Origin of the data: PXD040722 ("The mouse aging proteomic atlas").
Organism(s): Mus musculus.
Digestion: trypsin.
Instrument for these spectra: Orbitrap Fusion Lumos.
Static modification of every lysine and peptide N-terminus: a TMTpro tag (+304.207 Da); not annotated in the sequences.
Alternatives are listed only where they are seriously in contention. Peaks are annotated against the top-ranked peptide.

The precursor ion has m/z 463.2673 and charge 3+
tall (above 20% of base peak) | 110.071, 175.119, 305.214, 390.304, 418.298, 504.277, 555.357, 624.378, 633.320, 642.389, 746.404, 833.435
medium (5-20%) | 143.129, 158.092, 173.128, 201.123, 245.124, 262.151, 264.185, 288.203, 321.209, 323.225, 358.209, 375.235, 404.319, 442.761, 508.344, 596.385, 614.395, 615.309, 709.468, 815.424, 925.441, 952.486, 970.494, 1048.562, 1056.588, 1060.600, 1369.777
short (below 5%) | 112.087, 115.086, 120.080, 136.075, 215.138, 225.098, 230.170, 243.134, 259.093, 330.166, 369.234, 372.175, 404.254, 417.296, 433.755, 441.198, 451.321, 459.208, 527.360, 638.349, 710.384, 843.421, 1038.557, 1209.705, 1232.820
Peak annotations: 175.119 (y1 +R), 262.151 (y2 +S), 375.235 (y3 +L), 504.277 (y4 +E), 633.320 (y5 +E), 746.404 (y6 +L), 833.435 (y7 +S), 970.494 (y8 +H), 418.298 (b1 +I), 555.357 (b2 +H), 642.389 (b3 +S), 442.761 (b5++ +LE), 158.092 (y1-NH3), 245.124 (y2-NH3), 358.209 (y3-NH3), 615.309 (y5-H2O), 815.424 (y7-H2O), 952.486 (y8-H2O), 624.378 (b3-H2O), 369.234 (b4-H2O++), 433.755 (b5-H2O++), 390.304 (a1), 527.360 (a2), 614.395 (a3), 173.128 (SL-CO internal), 201.123 (SL internal), 215.138 (LE-CO internal), 225.098 (HS internal), 243.134 (LE internal), 259.093 (EE internal), 330.166 (SLE internal), 372.175 (LEE internal), 459.208 (SLEE internal), 110.071 (imm H), 112.087 (imm R-NH3), 305.214 (intact tag)
Matches:
  IHSLEELSR (prob. 99%)
Modifications: only the fixed ones | Elemental formula: C54[13C]7H103N15[15N]2O19 | Theoretical neutral mass: 1386.7792 Da | Precursor mass error: +0.6 ppm | Matched intensity: 81% | Backbone bonds with an ion: 8 of 8 | Protein match: UDP-N-acetylglucosamine transferase subunit ALG14 (Alg14, Q9D081) | Neutral mass: 1386.780 Da